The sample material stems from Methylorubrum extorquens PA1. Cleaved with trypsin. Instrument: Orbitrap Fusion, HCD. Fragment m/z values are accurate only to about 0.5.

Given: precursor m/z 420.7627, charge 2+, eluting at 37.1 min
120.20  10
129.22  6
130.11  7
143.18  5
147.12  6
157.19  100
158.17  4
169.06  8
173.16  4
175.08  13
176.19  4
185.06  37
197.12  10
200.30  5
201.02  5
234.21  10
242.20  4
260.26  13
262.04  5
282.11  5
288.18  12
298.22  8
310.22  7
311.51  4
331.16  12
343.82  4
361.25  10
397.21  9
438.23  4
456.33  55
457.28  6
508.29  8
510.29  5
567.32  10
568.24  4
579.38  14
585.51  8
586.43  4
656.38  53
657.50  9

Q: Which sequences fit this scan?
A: ALAEPVLK (prob. 98%)

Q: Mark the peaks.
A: 130.11: y1-NH3; 147.12: y1; 157.19: a2; 185.06: b2; 242.20: y2-H2O; 260.26: y2; 456.33: y4; 457.28: y4 M+1; 567.32: y5-H2O; 568.24: y5-H2O M+1; 585.51: y5; 586.43: y5 M+1; 656.38: y6; 657.50: y6 M+1

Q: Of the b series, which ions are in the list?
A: b2.

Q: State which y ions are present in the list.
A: y1, y2, y4, y5 and y6.